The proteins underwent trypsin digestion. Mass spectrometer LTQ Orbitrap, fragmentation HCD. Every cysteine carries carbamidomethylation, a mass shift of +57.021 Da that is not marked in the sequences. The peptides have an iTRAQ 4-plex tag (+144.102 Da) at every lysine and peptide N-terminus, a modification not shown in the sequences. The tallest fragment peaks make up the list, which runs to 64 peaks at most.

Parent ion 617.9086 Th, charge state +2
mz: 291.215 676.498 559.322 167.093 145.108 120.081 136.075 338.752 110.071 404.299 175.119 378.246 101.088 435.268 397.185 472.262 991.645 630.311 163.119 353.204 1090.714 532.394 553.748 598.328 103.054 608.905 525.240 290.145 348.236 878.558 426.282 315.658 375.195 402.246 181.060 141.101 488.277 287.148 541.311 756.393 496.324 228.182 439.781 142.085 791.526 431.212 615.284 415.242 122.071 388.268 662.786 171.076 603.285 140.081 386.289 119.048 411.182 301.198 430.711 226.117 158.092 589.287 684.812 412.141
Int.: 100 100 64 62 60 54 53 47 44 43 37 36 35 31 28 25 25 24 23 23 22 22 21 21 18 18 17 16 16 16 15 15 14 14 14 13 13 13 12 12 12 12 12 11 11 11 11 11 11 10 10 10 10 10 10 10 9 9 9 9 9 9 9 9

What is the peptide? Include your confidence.
VLSDKLK - 99%

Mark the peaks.
145.108 whole tag | 291.215 y1 | 386.289 y2-18 | 404.299 y2 | 426.282 b3-18 | 439.781 y5^2 | 496.324 y6^2 | 541.311 b4-18 | 559.322 b4 | 608.905 parent-18^2 | 676.498 y3 | 791.526 y4 | 878.558 y5 | 991.645 y6

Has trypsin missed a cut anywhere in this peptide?
n = 1; after K5.

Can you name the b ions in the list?
b4.